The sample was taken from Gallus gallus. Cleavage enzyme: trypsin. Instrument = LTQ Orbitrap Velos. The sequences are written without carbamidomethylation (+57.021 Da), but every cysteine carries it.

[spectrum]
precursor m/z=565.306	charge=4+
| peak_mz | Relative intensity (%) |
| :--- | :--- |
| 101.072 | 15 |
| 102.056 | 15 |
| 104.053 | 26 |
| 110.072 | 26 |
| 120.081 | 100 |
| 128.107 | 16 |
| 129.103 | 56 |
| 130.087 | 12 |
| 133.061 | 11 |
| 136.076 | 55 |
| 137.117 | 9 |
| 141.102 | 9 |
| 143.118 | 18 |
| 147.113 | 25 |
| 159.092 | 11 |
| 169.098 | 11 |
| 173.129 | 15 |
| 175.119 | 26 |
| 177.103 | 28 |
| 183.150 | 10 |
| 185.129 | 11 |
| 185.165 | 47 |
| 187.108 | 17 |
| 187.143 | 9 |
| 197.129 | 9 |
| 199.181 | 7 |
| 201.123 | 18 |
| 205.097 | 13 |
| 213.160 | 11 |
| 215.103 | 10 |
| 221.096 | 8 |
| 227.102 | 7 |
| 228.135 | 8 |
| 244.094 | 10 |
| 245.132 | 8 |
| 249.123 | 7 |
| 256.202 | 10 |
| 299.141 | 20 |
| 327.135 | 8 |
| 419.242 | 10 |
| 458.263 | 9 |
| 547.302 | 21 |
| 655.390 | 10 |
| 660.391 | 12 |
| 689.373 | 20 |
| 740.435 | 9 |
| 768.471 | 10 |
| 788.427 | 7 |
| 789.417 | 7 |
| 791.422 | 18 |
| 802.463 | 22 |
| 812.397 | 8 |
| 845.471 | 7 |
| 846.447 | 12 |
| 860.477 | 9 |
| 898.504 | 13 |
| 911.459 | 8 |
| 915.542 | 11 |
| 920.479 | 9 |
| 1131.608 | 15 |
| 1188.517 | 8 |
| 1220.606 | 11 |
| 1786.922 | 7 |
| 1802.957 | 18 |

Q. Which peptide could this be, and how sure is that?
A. LVDQNLNKLGKDEMLQMIR (secure, 99%)

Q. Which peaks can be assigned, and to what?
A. a2 185.165; M immonium 104.053; y1 175.119; y4 547.302; y6 791.422; y15 1802.957; E immonium 102.056; Q immonium 101.072; y5 660.391; y10 1220.606; b2 213.160; y3 419.242; y7 920.479; y13²⁺ 788.427

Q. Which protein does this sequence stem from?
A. SNF2 related chromatin remodeling ATPase 5 (SMARCA5, A0A8V0Y5Z2), residues 622 to 640.